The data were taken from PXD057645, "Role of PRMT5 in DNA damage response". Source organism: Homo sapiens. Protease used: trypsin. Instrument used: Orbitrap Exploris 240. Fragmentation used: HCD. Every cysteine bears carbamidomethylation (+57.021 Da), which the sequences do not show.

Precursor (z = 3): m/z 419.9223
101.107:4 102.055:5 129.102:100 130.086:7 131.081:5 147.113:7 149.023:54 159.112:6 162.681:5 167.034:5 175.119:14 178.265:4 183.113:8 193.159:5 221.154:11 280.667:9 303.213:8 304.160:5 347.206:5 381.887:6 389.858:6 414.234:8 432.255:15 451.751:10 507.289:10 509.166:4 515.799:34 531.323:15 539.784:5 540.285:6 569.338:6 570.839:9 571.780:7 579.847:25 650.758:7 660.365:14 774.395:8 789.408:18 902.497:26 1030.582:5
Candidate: VKKLEEVERK, 99%
Modifications: none; Formula: C55H100N16O17; Backbone bonds with an ion: 9 of 9; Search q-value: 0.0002; Order not fixed by the main ion series: none
Peak identities:
147.113,y1
303.213,y2
432.255,y3
531.323,y4
660.365,y5
789.408,y6
902.497,y7
451.751,y7^2+
1030.582,y8
515.799,y8^2+
579.847,y9^2+
129.102,y1-H2O
130.086,y1-NH3
507.289,y8-NH3^2+
570.839,y9-H2O^2+
101.107,imm. K
102.055,imm. E